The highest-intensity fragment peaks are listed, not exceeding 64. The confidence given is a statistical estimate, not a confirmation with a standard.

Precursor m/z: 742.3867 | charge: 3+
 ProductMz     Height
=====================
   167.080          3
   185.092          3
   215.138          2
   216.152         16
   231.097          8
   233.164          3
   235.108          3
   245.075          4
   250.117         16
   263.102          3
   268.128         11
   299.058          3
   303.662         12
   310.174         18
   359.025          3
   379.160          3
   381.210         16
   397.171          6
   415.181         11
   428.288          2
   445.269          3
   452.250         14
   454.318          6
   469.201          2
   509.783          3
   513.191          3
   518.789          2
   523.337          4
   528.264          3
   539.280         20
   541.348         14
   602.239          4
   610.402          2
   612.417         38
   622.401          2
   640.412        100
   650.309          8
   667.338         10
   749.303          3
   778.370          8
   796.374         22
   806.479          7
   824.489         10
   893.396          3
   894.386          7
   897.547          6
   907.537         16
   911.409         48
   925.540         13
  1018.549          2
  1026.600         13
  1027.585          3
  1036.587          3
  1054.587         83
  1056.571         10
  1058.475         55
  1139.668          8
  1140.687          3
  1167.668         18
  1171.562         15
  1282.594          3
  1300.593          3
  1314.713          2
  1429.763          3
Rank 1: VRVVSVPSTELFDEQSAAYK - very high, 99%
Molecular formula: C99H157N25O33 | Theoretical neutral mass: 2224.1376 Da | Mass error: +0.3 ppm | Explained intensity: 83% | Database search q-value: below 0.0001 | Protein: Transketolase (tkt, A0AAX1K0X2) | Protein positions: 573-592 | Species: Streptococcus mutans | Order not shown by the fragments: V1-V4, P7-S8, Y19-K20
Matched peaks: 310.17 y2, 381.21 y3, 452.25 y4, 539.28 y5, 667.34 y6, 796.37 y7, 911.41 y8, 1058.48 y9, 1171.56 y10, 1300.59 y11, 454.32 b4, 541.35 b5, 640.41 b6, 824.49 b8, 925.54 b9, 1054.59 b10, 1167.67 b11, 1429.76 b13, 650.31 y6-NH3, 778.37 y7-H2O, 893.40 y8-H2O, 894.39 y8-NH3, 1282.59 y11-H2O, 523.34 b5-H2O, 622.40 b6-H2O, 806.48 b8-H2O, 907.54 b9-H2O, 1036.59 b10-H2O, 518.79 b10-H2O 2+, 612.42 a6, 897.55 a9, 1139.67 a11, 167.08 int PS-H2O, 185.09 int PS, 231.10 int TE, 235.11 int AY, 245.08 int DE, 263.10 int FD, 415.18 int PSTE, 528.26 int PSTEL

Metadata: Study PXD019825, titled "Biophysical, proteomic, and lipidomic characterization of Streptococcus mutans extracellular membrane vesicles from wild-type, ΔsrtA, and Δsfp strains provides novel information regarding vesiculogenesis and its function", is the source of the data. Organism: Streptococcus mutans serotype C. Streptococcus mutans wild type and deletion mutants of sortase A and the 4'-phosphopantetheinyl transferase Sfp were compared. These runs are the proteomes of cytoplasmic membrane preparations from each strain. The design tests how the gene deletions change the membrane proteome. Proteins were cut into peptides with trypsin. The mass spectrometer used for acquisition was Q Exactive HF.